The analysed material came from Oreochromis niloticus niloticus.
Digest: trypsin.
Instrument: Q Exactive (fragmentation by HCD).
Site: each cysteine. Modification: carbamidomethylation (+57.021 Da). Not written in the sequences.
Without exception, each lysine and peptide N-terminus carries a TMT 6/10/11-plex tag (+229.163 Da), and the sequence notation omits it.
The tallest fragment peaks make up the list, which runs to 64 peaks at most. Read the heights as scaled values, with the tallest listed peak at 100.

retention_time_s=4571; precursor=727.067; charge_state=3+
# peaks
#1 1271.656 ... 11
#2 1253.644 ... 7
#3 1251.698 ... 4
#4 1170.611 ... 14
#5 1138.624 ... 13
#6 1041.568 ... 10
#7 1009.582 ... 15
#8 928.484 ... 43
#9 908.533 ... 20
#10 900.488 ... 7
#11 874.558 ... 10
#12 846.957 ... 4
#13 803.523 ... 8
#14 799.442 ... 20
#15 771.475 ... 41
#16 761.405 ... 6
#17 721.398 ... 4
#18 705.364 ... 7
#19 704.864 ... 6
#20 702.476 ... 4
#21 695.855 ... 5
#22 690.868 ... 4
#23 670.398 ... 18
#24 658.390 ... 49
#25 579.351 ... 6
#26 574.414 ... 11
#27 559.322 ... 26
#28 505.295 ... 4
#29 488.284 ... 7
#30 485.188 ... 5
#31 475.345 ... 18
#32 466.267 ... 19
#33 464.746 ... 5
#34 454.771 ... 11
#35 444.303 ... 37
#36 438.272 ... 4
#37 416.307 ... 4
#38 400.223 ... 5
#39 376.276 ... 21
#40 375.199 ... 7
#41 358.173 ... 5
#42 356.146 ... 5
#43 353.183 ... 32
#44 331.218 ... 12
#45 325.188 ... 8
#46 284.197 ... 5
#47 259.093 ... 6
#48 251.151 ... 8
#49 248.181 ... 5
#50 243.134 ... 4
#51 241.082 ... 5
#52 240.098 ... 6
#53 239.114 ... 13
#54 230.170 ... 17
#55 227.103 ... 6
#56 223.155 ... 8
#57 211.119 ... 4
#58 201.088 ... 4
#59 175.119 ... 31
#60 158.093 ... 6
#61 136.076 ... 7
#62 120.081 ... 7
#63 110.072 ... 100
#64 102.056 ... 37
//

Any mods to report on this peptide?
No modification to report.

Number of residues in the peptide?
Number of residues: 17.

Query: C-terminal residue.
R, that is, arginine.

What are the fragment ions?
m/z 175.119: y1+ +R
m/z 375.199: y3+ +AE
m/z 488.284: y4+ +I
m/z 559.322: y5+ +A
m/z 658.390: y6+ +V
m/z 771.475: y7+ +L
m/z 908.533: y8+ +H
m/z 454.771: y8++
m/z 1009.582: y9+ +T
m/z 505.295: y9++
m/z 1138.624: y10+ +E
m/z 1251.698: y11+ +I
m/z 331.218: b1+ +T
m/z 444.303: b2+ +L
m/z 670.398: b4+ +PE
m/z 799.442: b5+ +E
m/z 928.484: b6+ +E
m/z 1041.568: b7+ +I
m/z 1170.611: b8+ +E
m/z 1271.656: b9+ +T
m/z 704.864: b10++ +H
m/z 761.405: b11++ +L
m/z 158.093: y1-NH3+
m/z 358.173: y3-NH3+
m/z 1253.644: b9-H2O+
m/z 695.855: b10-H2O++
m/z 416.307: a2+
m/z 900.488: a6+
m/z 721.398: prec-NH3+++
m/z 201.088: internal-AE
m/z 211.119: internal-TH-CO
m/z 223.155: internal-HL-CO
m/z 227.103: internal-PE
m/z 239.114: internal-TH
m/z 241.082: internal-EE-H2O
m/z 243.134: internal-EI
m/z 251.151: internal-HL
m/z 259.093: internal-EE
m/z 284.197: internal-LVA
m/z 356.146: internal-PEE
m/z 485.188: internal-PEEE
m/z 102.056: imm E
m/z 110.072: imm H
m/z 230.170: intact tag
m/z 705.364: b10++ isotope

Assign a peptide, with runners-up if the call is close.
{"TLPEEEIETHLVAIAER": "99%"}

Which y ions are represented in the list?
y1, y3, y4, y5, y6, y7, y8, y9, y10 and y11.